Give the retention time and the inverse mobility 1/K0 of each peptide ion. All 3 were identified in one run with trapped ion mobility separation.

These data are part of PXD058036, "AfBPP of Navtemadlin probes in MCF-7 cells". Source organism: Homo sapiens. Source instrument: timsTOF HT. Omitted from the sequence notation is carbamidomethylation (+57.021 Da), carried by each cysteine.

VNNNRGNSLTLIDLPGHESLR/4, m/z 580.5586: 11.6 min, 1/K0 0.915
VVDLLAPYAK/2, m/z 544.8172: 13.6 min, 1/K0 0.892
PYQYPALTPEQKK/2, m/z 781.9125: 7.6 min, 1/K0 1.095